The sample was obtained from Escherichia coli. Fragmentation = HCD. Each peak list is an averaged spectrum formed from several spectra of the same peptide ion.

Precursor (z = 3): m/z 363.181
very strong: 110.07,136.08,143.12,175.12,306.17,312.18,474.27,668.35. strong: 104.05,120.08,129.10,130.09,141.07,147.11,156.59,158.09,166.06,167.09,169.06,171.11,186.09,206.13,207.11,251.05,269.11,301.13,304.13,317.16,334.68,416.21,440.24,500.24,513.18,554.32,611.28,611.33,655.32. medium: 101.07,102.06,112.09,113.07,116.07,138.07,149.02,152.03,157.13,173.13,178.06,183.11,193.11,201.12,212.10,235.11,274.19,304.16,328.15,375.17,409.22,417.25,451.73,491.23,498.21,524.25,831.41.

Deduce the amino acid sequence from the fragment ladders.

Given a precursor m/z of 363.181 and a charge of 3+, the neutral mass equals 1086.521 Da.

Here is the y series, read from the C-terminus and starting from water plus a proton (19.018):
y1 175.12: +156.10 = R
y2 304.16: +129.04 = E
y3 417.25: +113.09 = L/I
y4 474.27: +57.02 = G
y5 611.33: +137.06 = H
y6 668.35: +57.02 = G
y7 831.41: +163.06 = Y
From: last y ion; to: whole peptide (MH+); difference: 256.12 = possibly Q + Q

From these steps alone: {256.12}YGHGLER. Each L may be isoleucine.

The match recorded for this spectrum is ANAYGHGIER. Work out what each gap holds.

- ANA: calculated 256.117, observed 256.12
The peptide's calculated mass is 1086.521 Da.

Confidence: 0.99
Peak annotations: 102.06: imm E | 110.07: imm H | 112.09: imm R-NH3 | 136.08: imm Y | 143.12: int GI-CO | 158.09: a(2) | 169.06: b(2)-NH3 | 171.11: int GI | 175.12: y(1) | 186.09: b(2) | 207.11: int AY-CO | 235.11: int AY | 304.16: y(2) | 306.17: y(5)²⁺ | 334.68: y(6)²⁺ | 416.21: y(7)²⁺ | 417.25: y(3) | 451.73: y(8)²⁺ | 474.27: y(4) | 500.24: y(9)-NH3²⁺ | 611.33: y(5) | 668.35: y(6) | 831.41: y(7)